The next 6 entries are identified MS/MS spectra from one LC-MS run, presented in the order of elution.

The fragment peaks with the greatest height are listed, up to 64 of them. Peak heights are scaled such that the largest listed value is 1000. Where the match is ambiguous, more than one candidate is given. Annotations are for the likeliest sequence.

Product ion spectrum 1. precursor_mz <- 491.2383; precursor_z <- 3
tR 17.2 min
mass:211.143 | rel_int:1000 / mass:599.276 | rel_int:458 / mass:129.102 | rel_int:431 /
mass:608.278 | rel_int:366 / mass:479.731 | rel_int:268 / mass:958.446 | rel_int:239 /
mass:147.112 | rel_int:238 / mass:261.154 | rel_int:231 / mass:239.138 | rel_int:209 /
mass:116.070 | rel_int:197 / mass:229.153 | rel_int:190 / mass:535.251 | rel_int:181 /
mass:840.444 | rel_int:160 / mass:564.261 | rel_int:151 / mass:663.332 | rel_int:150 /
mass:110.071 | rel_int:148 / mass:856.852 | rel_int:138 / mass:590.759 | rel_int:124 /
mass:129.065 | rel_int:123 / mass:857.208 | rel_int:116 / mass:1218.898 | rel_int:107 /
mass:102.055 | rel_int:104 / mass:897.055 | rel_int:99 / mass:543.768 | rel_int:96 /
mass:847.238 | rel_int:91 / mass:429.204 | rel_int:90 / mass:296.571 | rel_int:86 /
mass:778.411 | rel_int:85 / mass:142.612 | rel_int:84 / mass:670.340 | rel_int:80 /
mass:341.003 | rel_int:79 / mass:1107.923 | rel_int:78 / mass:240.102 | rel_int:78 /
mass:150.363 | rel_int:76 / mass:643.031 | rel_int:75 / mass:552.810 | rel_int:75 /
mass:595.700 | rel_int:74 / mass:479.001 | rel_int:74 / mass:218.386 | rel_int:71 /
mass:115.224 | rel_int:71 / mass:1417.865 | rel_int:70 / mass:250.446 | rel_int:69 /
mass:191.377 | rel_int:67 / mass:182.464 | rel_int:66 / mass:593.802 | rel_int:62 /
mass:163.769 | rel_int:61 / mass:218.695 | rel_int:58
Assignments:
y1: 147.112
y2: 261.154
y5: 564.261
y6: 663.332
y8 2+: 429.204
y9: 958.446
y9 2+: 479.731
y10 2+: 543.768
y11 2+: 608.278
y1-H2O: 129.102
y10-NH3 2+: 535.251
y11-H2O 2+: 599.276
b2-H2O: 239.138
a1: 116.070
a2: 229.153
imm E: 102.055
imm H: 110.071
Match: (+42.01)-TLEQTGHVSSENK
Posterior probability: 99%
Modifications: acetylation on the N-terminus
Formula: C60H98N18O25
Precursor error: -1.3 ppm
Source protein: Ras GTPase-activating-like protein IQGAP2 (IQGAP2, Q13576)

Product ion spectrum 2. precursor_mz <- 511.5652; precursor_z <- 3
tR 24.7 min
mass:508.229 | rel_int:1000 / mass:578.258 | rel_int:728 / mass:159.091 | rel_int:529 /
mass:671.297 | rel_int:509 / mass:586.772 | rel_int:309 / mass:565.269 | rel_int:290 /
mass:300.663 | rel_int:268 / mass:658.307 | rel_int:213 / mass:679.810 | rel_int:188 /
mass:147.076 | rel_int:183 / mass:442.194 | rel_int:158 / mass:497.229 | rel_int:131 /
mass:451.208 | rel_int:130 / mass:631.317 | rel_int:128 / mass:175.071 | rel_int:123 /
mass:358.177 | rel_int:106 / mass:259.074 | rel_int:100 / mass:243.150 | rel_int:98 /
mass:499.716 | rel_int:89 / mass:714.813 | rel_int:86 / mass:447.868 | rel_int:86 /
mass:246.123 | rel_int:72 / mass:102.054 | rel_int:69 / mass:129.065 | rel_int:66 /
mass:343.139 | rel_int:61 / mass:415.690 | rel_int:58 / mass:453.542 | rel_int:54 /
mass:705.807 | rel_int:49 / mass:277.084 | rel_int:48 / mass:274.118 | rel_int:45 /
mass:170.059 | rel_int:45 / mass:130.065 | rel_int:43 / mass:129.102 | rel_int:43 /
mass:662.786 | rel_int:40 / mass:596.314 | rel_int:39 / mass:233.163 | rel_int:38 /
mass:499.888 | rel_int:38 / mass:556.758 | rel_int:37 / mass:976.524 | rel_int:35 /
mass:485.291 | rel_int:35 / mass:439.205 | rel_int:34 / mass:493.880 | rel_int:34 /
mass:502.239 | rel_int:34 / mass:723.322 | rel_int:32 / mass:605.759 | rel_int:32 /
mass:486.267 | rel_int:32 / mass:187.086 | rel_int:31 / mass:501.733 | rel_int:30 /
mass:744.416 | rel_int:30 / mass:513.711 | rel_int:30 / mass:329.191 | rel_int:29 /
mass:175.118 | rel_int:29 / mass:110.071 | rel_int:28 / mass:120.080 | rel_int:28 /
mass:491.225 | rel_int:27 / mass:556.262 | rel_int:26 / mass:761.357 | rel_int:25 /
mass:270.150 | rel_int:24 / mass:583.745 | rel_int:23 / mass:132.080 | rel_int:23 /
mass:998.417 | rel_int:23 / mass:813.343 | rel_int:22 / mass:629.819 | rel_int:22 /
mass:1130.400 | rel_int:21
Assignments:
y1: 175.118
y3: 329.191
y4: 485.291
y4 2+: 243.150
y5 2+: 300.663
y6 2+: 358.177
y7 2+: 415.690
y8 2+: 451.208
y9 2+: 508.229
y10 2+: 586.772
y11 2+: 679.810
y11 3+: 453.542
y12 2+: 723.322
b2: 175.071
y7-NH3: 813.343
y9-NH3: 998.417
y9-NH3 2+: 499.716
y10-NH3 2+: 578.258
y11-NH3 2+: 671.297
y12-NH3 2+: 714.813
b3-H2O: 343.139
a2: 147.076
internal-SW-CO: 246.123
internal-SW: 274.118
imm W: 159.091
Match: SSWR(+0.98)NADDDRGPR
Posterior probability: 95%
Modifications: citrullination on R4
Formula: C61H93N23O24
Precursor error: -1.7 ppm
Source protein: Eukaryotic translation initiation factor 3 subunit A (EIF3A, Q14152)

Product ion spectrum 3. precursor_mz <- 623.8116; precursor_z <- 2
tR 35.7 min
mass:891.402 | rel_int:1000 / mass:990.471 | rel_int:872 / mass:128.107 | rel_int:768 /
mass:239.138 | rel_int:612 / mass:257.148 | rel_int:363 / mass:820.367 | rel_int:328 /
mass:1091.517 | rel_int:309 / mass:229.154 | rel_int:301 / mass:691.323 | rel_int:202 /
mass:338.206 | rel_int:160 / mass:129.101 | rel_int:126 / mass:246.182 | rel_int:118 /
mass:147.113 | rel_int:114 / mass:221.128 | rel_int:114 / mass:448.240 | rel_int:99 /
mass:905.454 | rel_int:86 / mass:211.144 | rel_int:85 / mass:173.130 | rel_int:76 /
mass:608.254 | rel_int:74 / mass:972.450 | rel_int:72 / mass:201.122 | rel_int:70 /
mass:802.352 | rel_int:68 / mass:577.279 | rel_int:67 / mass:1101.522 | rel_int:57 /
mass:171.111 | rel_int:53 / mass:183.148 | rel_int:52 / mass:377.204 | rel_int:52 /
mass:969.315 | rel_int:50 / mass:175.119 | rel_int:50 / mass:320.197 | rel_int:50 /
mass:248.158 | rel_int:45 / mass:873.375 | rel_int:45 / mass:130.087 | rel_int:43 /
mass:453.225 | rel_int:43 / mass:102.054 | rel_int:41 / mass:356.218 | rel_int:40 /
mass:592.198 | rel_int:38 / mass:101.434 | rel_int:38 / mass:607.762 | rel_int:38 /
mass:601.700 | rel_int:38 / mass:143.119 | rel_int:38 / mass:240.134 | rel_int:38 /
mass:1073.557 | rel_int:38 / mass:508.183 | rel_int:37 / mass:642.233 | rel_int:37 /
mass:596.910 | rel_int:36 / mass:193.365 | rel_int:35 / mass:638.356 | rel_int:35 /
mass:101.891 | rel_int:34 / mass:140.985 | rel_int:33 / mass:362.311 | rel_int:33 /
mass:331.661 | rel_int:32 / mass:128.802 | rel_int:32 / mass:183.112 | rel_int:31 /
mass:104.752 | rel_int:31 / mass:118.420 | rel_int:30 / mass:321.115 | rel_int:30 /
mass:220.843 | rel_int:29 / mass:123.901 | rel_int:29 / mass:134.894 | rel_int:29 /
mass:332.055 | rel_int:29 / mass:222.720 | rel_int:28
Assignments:
y1: 147.113
y2: 248.158
y3: 377.204
y4: 448.240
y5: 577.279
y6: 691.323
y7: 820.367
y8: 891.402
y9: 990.471
y10: 1091.517
b2: 257.148
b3: 356.218
y1-H2O: 129.101
y1-NH3: 130.087
y7-H2O: 802.352
y9-H2O: 972.450
b2-H2O: 239.138
b3-H2O: 338.206
a1: 128.107
a2: 229.154
internal-VA-CO: 143.119
internal-VA: 171.111
internal-TV-CO: 173.130
internal-TV-H2O: 183.112
internal-TV: 201.122
imm E: 102.054
Match: (+42.01)-LTVAENEAETK
Posterior probability: 99%
Modifications: acetylation on the N-terminus
Formula: C52H87N13O22
Precursor error: -0.2 ppm
Source protein: Bifunctional glutamate/proline--tRNA ligase (EPRS1, P07814)

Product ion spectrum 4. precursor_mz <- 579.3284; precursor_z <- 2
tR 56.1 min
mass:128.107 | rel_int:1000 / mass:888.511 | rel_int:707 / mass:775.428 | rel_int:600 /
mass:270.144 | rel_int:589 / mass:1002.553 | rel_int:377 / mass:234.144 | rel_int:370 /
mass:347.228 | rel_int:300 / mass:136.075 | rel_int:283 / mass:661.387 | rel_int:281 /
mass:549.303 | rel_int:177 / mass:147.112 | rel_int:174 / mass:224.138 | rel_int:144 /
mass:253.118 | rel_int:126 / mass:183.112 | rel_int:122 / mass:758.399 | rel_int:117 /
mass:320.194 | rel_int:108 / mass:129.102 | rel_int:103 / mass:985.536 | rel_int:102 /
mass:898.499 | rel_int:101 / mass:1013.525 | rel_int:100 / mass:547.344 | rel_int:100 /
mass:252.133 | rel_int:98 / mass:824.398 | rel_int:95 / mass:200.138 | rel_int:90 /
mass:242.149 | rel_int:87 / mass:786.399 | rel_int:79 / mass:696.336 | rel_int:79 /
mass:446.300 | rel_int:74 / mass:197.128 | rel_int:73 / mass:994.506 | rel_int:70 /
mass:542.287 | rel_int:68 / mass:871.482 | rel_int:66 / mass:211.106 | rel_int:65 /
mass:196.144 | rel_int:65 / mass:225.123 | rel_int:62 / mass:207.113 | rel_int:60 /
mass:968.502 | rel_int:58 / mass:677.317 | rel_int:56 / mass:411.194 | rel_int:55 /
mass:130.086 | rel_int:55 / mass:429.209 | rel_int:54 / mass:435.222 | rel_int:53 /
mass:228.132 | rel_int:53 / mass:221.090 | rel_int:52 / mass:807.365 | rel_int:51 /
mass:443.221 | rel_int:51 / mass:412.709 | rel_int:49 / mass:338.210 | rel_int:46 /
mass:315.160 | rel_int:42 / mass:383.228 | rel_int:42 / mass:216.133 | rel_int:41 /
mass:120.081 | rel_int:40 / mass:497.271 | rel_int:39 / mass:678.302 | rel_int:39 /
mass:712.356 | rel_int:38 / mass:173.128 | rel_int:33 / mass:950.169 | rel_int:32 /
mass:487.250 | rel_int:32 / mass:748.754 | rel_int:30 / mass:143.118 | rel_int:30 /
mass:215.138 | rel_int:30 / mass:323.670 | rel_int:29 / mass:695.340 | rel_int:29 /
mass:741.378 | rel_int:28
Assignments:
y1: 147.112
y2: 234.144
y3: 347.228
y4: 446.300
y5: 547.344
y6: 661.387
y7: 775.428
y8: 888.511
y9: 1002.553
b2: 270.144
b3: 383.228
b4: 497.271
b6: 712.356
y1-H2O: 129.102
y1-NH3: 130.086
y2-H2O: 216.133
y7-NH3: 758.399
y8-NH3: 871.482
y9-NH3: 985.536
b2-H2O: 252.133
b2-NH3: 253.118
b6-NH3: 695.340
a1: 128.107
a2: 242.149
internal-NL-CO: 200.138
internal-NL: 228.132
internal-NNTV: 429.209
internal-LNNT: 443.221
Match: (+42.01)-LNLNNTVLSK
Posterior probability: 99%
Modifications: acetylation on the N-terminus
Formula: C50H88N14O17
Precursor error: -2.5 ppm
Source protein: Bifunctional glutamate/proline--tRNA ligase (EPRS1, P07814)

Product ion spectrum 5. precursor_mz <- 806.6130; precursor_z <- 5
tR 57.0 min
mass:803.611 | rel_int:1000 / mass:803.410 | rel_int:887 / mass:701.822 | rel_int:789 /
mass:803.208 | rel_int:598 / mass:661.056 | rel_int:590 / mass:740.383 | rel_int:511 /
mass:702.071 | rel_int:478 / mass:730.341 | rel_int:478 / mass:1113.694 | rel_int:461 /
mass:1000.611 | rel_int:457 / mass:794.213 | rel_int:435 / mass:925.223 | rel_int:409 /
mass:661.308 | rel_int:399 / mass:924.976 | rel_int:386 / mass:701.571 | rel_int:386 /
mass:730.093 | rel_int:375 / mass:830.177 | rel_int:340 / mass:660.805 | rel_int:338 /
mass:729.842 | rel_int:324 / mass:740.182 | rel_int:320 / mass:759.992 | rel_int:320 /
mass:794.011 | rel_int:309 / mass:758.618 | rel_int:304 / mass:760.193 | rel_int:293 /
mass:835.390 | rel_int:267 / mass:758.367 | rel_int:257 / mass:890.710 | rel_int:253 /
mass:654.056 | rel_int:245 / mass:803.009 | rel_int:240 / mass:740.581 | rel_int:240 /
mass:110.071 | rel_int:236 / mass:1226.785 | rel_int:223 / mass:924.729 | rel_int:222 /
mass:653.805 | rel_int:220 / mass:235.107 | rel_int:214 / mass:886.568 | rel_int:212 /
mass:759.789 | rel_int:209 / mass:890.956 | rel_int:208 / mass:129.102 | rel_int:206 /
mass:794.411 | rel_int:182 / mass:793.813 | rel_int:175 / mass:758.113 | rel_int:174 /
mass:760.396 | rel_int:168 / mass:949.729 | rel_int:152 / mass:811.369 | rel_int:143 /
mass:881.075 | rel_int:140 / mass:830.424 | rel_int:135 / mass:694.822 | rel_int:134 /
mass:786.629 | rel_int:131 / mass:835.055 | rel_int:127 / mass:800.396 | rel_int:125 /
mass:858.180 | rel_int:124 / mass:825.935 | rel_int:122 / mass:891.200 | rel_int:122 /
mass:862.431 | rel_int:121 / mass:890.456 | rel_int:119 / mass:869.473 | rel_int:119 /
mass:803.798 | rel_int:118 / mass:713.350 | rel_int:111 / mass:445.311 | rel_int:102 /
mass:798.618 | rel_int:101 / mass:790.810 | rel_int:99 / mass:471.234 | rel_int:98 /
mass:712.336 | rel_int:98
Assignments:
y4: 445.311
y9: 886.568
y10: 1000.611
y11: 1113.694
y12: 1226.785
y24 3+: 869.473
y34 5+: 759.789
b2: 235.107
b4: 471.234
b12 2+: 712.336
b21 3+: 811.369
b22 3+: 835.055
y1-H2O: 129.102
parent-CH4SO 5+: 793.813
parent-H2O 5+: 803.009
parent-NH3 5+: 803.208
imm H: 110.071
y34 5+ M+1: 759.992
y34 5+ M+2: 760.193
y34 5+ M+3: 760.396
parent-CH4SO 5+ M+1: 794.011
parent-CH4SO 5+ M+2: 794.213
parent-CH4SO 5+ M+3: 794.411
parent-NH3 5+ M+1: 803.410
parent-NH3 5+ M+2: 803.611
b22 3+ M+1: 835.390
Match: SFVHLEPM(+15.99)SHELPC(+57.02)GHTQTVQAHYILNGGTLLGLKK
Posterior probability: 90%
Modifications: oxidation on M8 and carbamidomethylation on C14
Formula: C179H282N50O52S2
Precursor error: -2.8 ppm
Source protein: Alpha-2-macroglobulin (A2M, P01023)

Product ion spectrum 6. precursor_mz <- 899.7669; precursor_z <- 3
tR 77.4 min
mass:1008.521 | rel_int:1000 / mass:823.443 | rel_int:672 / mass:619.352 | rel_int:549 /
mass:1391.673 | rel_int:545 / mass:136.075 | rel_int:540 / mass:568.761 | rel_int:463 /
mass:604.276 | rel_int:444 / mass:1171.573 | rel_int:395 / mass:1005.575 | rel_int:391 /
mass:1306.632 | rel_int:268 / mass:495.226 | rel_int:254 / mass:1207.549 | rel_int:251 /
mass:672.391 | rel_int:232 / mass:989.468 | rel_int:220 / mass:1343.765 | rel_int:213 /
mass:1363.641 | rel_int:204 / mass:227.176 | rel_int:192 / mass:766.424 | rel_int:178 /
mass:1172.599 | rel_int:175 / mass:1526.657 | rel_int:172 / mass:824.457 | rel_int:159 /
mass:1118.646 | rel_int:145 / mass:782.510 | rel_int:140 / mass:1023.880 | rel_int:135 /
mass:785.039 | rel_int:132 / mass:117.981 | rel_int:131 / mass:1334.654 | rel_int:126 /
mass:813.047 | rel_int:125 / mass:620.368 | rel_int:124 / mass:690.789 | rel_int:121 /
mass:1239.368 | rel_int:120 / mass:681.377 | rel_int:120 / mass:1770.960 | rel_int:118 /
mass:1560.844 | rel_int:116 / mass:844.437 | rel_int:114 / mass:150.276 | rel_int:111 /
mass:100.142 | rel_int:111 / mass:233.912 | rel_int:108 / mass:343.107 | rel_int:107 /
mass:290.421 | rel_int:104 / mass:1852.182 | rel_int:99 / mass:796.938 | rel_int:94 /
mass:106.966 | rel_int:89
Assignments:
y5: 619.352
y6: 766.424
y7: 823.443
y9: 1008.521
y10: 1171.573
y11: 1334.654
y12: 1391.673
b8 2+: 495.226
b9 2+: 568.761
b10: 1207.549
b10 2+: 604.276
b11: 1306.632
b12: 1363.641
imm Y: 136.075
Match: AM(+15.99)RPQPEYFAVGYYGQGFPSFLR
Posterior probability: 90%
Modifications: oxidation on M2
Formula: C127H177N31O33S
Precursor error: -2.1 ppm
Source protein: Dedicator of cytokinesis protein 5 (DOCK5, Q9H7D0)

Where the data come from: Taxonomy: Homo sapiens. The digest was prepared with trypsin. These are HCD spectra.